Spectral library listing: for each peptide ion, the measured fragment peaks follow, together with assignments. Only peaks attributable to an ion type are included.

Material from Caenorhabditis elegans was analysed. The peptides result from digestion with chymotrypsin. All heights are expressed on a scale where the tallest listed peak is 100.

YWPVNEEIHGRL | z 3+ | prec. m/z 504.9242
136.076 34 imm(Y)
159.092 20 imm(W)
169.134 53 internal PV-CO
197.129 21 internal PV
214.119 3 internal VN
241.646 4 y4++
244.093 7 internal NE
298.188 3 y5++
311.172 12 internal PVN
322.156 50 a2
345.225 20 y3
350.151 10 b2
373.136 7 internal NEE
418.224 3 y7-H2O++
427.230 2 y7++
440.215 7 internal PVNE
465.258 5 y4-NH3
482.284 38 y4
569.257 8 internal PVNEE
595.368 23 y5
724.410 25 y6
835.443 4 y7-H2O
853.454 23 y7
949.485 3 y8-H2O
950.472 19 y8-NH3
967.497 100 y8
1049.538 4 y9-NH3
1066.565 32 y9
1163.619 24 y10
Est. probability: 0.98

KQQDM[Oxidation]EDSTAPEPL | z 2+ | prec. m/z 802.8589
199.108 5 internal PE-CO
209.093 1 internal PE-H2O
227.103 10 internal PE
229.155 100 y2
257.161 1 b2
298.140 1 internal APE
324.156 2 internal PEP
374.102 1 internal DM[Oxidation]E-H2O
385.220 2 b3
392.113 1 internal DM[Oxidation]E
437.241 3 y4-H2O
446.180 1 b7++
455.251 4 y4
500.248 4 b4
507.140 1 internal DM[Oxidation]ED
583.285 1 b5-CH4SO
647.283 1 b5
712.327 1 b6-CH4SO
776.325 2 b6
827.353 3 b7-CH4SO
873.344 1 b7-H2O
891.353 6 b7
960.371 1 b8-H2O
978.384 2 b8
1015.434 2 b9-CH4SO
1061.423 4 b9-H2O
1079.431 3 b9
1086.471 7 b10-CH4SO
1122.473 2 a10
1132.459 3 b10-H2O
1150.470 10 b10
1312.565 4 b12-CH4SO
1376.562 4 b12
Est. probability: 0.99

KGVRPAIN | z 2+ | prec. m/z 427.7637
101.107 3 a1
112.088 3 imm(R-NH3)
116.035 2 y1-NH3
129.103 46 internal GV-CO
133.061 81 y1
157.098 3 internal GV
168.114 2 b2-H2O
169.098 17 b2-NH3
186.124 4 b2
229.119 4 y2-NH3
246.145 11 y2
256.178 3 internal VR
282.182 10 internal PAI
313.199 39 internal GVR
397.209 8 y4-NH3
414.236 15 y4
424.268 16 b4-NH3
441.294 15 b4
521.321 7 b5-NH3
553.311 7 y5-NH3
570.337 8 y5
581.390 37 a6
592.358 70 b6-NH3
609.385 56 b6
652.380 7 y6-NH3
669.406 13 y6
694.474 100 a7
705.443 13 b7-NH3
709.401 58 y7-NH3
722.469 20 b7
726.428 88 y7
Est. probability: 0.99

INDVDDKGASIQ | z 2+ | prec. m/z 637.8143
130.050 62 y1-NH3
147.076 100 y1
198.088 11 internal GAS-H2O
200.140 17 a2
211.108 21 b2-NH3
216.098 31 internal GAS
228.134 38 b2
260.161 12 y2
329.146 16 internal NDV
329.182 12 y3-H2O
343.161 67 b3
344.193 22 internal KGAS
603.347 12 y6
718.374 18 y7
833.401 32 y8
932.472 16 y9
997.458 16 b10-H2O
1047.497 20 y10
Est. probability: 0.99

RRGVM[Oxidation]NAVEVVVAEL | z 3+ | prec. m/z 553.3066
173.092 6 internal AE-CO
201.087 11 internal AE
243.134 30 y2-H2O
261.145 4 y2
300.156 4 b5-NH3++
450.749 4 b8++
556.292 6 b10-NH3++
1029.529 61 b9
1064.599 20 b10-CH4SO
1100.602 20 a10
1128.598 75 b10
1163.667 35 b11-CH4SO
1199.670 28 a11
1227.666 100 b11
1262.738 24 b12-CH4SO
1298.737 9 a12
1326.737 29 b12
1333.771 15 b13-CH4SO
1397.773 21 b13
1462.816 15 b14-CH4SO
1526.811 9 b14
Est. probability: 0.99